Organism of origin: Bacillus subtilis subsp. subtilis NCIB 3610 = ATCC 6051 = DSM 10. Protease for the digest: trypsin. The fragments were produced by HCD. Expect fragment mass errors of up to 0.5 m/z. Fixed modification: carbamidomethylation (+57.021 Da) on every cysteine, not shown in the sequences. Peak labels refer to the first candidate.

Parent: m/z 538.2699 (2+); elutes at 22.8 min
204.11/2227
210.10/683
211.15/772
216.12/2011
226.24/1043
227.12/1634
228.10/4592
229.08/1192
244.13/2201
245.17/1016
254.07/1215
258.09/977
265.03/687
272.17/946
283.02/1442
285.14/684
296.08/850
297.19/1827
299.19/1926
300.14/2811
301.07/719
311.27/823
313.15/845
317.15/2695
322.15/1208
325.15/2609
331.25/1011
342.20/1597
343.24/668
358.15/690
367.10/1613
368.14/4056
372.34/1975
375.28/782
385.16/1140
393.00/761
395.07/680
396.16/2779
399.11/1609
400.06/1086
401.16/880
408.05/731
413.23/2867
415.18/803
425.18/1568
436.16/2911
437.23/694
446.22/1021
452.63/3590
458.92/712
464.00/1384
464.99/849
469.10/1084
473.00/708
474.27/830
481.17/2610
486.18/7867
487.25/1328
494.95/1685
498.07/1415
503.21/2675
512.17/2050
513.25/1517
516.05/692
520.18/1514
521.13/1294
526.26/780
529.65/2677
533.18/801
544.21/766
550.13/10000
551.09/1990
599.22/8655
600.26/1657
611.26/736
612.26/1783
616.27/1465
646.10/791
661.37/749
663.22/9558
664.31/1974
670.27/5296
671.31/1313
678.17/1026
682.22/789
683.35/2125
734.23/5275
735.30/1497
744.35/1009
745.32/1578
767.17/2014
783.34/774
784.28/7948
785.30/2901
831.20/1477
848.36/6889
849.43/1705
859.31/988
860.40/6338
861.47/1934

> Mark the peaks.
322.15  y2 +M(ox)R
436.16  y3 +N
550.13  y4 +N
663.22  y5 +L
734.23  y6 +A
368.14  y6++
848.36  y7 +N
228.10  b3 +GGI
342.20  b4 +N
413.23  b5 +A
526.26  b6 +L
210.10  b3-H2O
325.15  b4-NH3
395.07  b5-H2O
396.16  b5-NH3
437.23  y3 iso1
551.09  y4 iso1
664.31  y5 iso1
735.30  y6 iso1
849.43  y7 iso1

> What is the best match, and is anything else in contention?
- GGINALNNM(ox)R, probability 99%

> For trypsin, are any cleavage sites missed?
Missed cleavages: none.

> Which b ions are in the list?
b3, b4, b5 and b6.

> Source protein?
FMN-dependent NADPH-azoreductase (azr, O07529), residues 110 to 119.

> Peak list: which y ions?
y2, y3, y4, y5, y6 and y7.